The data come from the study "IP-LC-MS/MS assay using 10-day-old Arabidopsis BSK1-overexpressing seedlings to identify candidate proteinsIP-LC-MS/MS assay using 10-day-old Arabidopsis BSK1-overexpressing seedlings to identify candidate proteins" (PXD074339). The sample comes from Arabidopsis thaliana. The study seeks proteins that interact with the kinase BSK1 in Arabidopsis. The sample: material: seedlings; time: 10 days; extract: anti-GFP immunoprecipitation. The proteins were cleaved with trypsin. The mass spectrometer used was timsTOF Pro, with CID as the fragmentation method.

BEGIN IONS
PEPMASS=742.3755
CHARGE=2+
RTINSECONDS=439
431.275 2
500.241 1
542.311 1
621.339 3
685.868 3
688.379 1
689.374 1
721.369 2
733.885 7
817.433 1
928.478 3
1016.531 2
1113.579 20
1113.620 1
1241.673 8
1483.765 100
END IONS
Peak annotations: 431.275 [y3 +QKR], 688.379 [y5 +QE], 817.433 [y6 +E], 1016.531 [y8 +AQ], 1113.579 [y9 +P], 1241.673 [y10 +K], 621.339 [y10^2+], 685.868 [y11^2+ +E], 542.311 [y4-H2O], 733.885 [p-NH3^2+], 1483.765 [p]
Best match: [Acetyl]-AEKPAQEQEQKR (0.99)
Modifications: acetylation on the N-terminus
Formula: C61H102N20O23
Precursor error: -4.2 ppm
Intensity explained: 95%
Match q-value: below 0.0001
Stretches of unproven order: A5-Q6, Q8-E9, Q10-R12